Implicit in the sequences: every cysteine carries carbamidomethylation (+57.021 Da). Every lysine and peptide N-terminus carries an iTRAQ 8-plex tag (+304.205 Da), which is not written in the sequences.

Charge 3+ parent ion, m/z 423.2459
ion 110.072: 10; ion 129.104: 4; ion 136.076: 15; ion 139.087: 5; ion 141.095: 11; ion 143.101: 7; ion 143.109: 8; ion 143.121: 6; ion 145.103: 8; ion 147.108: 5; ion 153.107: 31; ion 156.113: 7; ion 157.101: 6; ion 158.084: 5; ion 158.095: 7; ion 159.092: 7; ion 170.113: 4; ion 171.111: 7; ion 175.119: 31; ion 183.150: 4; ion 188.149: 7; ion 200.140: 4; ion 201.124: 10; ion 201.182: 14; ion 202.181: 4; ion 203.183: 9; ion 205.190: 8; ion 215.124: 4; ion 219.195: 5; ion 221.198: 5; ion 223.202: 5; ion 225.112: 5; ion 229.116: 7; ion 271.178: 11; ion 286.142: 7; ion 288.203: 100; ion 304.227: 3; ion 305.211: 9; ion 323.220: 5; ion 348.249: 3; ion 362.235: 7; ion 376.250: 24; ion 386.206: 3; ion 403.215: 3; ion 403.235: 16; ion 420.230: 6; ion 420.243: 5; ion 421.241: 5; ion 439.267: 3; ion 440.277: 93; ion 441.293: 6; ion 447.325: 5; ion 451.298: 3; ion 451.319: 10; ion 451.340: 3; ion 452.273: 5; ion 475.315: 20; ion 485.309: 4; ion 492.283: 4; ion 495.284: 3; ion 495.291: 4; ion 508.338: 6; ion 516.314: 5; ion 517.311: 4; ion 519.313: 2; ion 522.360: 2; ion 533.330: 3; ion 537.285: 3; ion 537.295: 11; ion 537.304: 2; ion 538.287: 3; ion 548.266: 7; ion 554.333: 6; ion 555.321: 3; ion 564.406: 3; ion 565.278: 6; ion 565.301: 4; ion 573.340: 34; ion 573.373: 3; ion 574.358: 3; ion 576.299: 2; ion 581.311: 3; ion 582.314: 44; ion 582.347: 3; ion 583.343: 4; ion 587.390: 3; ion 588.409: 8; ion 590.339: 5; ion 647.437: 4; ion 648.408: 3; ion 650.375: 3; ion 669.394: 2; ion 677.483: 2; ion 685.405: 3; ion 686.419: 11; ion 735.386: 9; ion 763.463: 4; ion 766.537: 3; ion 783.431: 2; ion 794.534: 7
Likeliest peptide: YNLGLDLR, high
PTMs: only the fixed ones
Theoretical neutral mass: 1266.7239 Da
Precursor mass error: -6.3 ppm
Backbone bonds with an ion: 5 of 7
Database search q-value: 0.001
Source protein: Glutamate dehydrogenase 1, mitochondrial (GLUD1, A0ABI7WMV6)
Protein's organism: Felis catus
Residues whose order the peaks leave open: Y1-N2, L5-D6
Labelled peaks: 136.08 = immonium Y | 171.11 = LG internal | 175.12 = y1 | 271.18 = y2-NH3 | 286.14 = GLD internal | 288.20 = y2 | 305.21 = intact tag | 386.21 = y3-NH3 | 440.28 = a1 | 516.31 = y4 | 555.32 = y5-H2O | 573.34 = y5 | 582.31 = b2 | 669.39 = y6-NH3 | 686.42 = y6 | 783.43 = y7-NH3

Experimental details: Sample species: Felis catus. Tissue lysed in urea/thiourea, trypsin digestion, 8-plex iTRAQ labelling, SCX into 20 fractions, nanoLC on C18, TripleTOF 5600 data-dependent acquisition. Sample details: time: 7 days post-infection. Enzyme: trypsin. Spectra were acquired on TripleTOF 5600.